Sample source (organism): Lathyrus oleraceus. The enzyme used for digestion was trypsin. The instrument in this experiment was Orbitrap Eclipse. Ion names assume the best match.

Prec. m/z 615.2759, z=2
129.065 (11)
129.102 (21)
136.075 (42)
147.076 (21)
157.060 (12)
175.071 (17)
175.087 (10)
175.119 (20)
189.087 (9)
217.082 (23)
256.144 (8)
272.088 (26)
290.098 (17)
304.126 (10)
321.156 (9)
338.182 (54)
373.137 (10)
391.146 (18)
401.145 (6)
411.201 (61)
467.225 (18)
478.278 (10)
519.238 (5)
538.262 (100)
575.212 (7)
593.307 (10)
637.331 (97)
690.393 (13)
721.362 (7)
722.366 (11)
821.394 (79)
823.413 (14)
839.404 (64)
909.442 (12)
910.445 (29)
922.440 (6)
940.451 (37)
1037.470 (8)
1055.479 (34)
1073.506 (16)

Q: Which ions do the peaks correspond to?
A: y1 +R at 175.119, y2 +Y at 338.182, y3 +E at 467.225, y4 +A at 538.262, y5 +V at 637.331, y6 +W[Oxidation] at 839.404, y7 +T at 940.451, y8 +D at 1055.479, b2 +SS at 175.071, b3 +D at 290.098, b4 +T at 391.146, y2-NH3 at 321.156, y6-H2O at 821.394, y6-H2O++ at 411.201, y7-H2O at 922.440, y8-H2O at 1037.470, y8-H2O++ at 519.238, b2-H2O at 157.060, b3-H2O at 272.088, b4-H2O at 373.137, b5-H2O at 575.212, a2 at 147.076, int(DT-CO) at 189.087, int(DT) at 217.082, Imm-Y at 136.075

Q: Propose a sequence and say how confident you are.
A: SSDTW[Oxidation]VAEYR [90%]

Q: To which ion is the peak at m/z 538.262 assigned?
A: The peak at m/z 538.262 is the ion y4, which here means the last 4 residues (AEYR), charge 1+.

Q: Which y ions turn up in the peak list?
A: y1, y2, y3, y4, y5, y6, y7 and y8.

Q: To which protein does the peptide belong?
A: Protein TIC 55, chloroplastic (TIC55, O49931, Pisum sativum), residues 404 to 413 (shared; other genes: 1).

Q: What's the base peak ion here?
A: m/z 538.262: y4, the last 4 residues (AEYR), charge 1+.